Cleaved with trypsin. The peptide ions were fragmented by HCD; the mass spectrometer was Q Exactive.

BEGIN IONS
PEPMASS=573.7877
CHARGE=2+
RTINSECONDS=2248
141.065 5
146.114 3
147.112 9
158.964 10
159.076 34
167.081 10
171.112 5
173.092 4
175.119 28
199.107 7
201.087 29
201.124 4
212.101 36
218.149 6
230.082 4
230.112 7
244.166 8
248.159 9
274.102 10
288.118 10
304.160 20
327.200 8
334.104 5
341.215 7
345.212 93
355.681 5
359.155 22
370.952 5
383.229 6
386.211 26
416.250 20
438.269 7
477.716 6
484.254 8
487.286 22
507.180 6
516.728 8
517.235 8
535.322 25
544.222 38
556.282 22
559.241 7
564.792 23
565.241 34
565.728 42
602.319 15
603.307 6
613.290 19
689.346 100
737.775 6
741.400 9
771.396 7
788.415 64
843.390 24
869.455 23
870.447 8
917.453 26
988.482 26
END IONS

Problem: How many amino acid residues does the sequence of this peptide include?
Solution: Length: 12 residues.

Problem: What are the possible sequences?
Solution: ASAEVSDAAPTK (99%)

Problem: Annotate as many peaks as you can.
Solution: b2-H2O 141.065, y1 147.112, b2 159.076, internal PT-CO 171.112, internal AE-CO 173.092, internal PT 199.107, internal AE 201.087, b3-H2O 212.101, b3 230.112, y2 248.159, internal SDA 274.102, internal SAE 288.118, y3-H2O 327.200, y3 345.212, b4 359.155, y4 416.250, y5 487.286, y6 602.319, y7 689.346, y8 788.415, y9 917.453, y10 988.482
Probably co-isolated: TSSSHLPPPPK (2+), giving y2 244.166, y3 341.215, y4 438.269, y5 535.322, b6 613.290